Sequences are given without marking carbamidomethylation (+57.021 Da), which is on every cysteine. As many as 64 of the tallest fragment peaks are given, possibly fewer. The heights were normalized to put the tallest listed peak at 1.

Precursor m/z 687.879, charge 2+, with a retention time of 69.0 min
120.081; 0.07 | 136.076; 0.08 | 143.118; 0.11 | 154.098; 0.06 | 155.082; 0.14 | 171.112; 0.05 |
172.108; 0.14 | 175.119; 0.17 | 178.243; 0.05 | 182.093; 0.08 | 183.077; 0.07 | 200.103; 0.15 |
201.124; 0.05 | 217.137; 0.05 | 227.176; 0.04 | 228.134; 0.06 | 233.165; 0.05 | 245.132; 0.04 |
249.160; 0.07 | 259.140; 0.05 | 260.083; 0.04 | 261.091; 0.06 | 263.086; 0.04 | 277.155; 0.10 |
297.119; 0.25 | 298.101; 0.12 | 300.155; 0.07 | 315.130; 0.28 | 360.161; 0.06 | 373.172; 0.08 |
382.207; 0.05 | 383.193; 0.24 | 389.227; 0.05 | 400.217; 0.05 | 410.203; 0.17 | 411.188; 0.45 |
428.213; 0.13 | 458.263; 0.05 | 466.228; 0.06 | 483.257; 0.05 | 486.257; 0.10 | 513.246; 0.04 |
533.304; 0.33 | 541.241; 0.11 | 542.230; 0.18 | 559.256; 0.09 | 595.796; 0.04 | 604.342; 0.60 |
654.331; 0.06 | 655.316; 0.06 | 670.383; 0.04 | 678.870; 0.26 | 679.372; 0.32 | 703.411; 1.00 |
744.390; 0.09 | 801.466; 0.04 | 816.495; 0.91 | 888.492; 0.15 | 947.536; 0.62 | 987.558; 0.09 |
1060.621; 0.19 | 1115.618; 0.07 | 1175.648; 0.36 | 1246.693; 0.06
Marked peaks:
* 703.411 = y7
* 816.495 = y8
* 947.536 = y9
* 604.342 = y6
* 411.188 = b4-NH3
* 1175.648 = y11
* 533.304 = y5
* 679.372 = p-H2O^2+ isotope
* 315.130 = b3
* 678.870 = p-H2O^2+
* 297.119 = b3-H2O
* 1060.621 = y10
* 542.230 = b5-NH3
* 175.119 = y1
* 410.203 = b4-H2O
* 200.103 = b2
* 172.108 = a2
* 428.213 = b4
* 298.101 = b3-NH3
* 541.241 = b5-H2O
* 143.118 = internal-VA-CO
* 559.256 = b5
* 182.093 = b2-H2O
* 183.077 = b2-NH3
* 300.155 = internal-ADL
* 1246.693 = y12
* 360.161 = internal-DLM
* 655.316 = b6-NH3
* 654.331 = b6-H2O
* 228.134 = internal-VAG
* 400.217 = a4
* 217.137 = internal-LM-CO
* 201.124 = internal-TV
* 259.140 = y2-NH3
* 171.112 = internal-VA
* 245.132 = internal-LM
Assignment: QADLMIVAGTVTR, probability 0.90
Calculated mass: 1373.7337 Da
Intensity explained: 79%
Bonds covered: 9 of 12
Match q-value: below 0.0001
Precursor neutral mass: 1373.743 Da
Order not fixed by the main ion series: G9-T12

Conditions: The sample was prepared from Moorella thermoacetica ATCC 39073. Proteins extracted with 1% SDS and 8 M urea, sonicated, trypsin digested, C18 spin column cleanup; EASY-nano-LC 1200 coupled to Orbitrap Fusion Lumos, DDA, label-free. Enzyme: trypsin. Mass spectrometer: Orbitrap Fusion Lumos. Fragmentation method: HCD.